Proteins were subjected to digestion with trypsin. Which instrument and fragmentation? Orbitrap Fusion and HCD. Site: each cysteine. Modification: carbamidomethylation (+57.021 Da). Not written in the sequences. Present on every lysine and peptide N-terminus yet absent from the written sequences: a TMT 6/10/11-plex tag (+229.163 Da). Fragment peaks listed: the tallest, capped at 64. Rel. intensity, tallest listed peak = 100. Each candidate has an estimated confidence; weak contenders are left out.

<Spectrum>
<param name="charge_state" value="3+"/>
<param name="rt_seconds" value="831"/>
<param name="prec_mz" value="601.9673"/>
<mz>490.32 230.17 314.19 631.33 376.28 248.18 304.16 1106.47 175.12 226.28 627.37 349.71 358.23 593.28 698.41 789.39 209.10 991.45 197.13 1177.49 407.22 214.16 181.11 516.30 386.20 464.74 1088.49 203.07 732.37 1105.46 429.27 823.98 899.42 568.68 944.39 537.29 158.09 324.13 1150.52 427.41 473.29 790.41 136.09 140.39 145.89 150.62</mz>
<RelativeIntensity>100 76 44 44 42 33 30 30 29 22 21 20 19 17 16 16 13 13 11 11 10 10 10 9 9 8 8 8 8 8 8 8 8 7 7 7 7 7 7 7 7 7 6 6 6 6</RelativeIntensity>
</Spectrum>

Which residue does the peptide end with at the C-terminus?
Lysine, written K.

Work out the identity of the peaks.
{"y1": 376.28, "y2": 490.32, "y3": 627.37, "y3^2": 314.19, "y4": 698.41, "y4^2": 349.71, "y5^2": 407.22, "y6^2": 464.74, "b1": 358.23, "b2": 429.27, "b3": 516.30, "b4": 631.33, "b5": 732.37, "b6": 789.39, "b8": 991.45, "b9": 1106.47, "y2-NH3": 473.29, "internal AH-CO": 181.11, "internal SD": 203.07, "internal AH": 209.10, "internal DAH": 324.13, "intact tag": 230.17}

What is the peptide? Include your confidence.
QASDTGSN[Deamidated]DAHNK
Estimated probability: 98%

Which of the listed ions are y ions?
y1, y2, y3, y4, y5 and y6.

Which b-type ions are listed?
b1, b2, b3, b4, b5, b6, b8 and b9.

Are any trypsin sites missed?
Missed cleavages: none.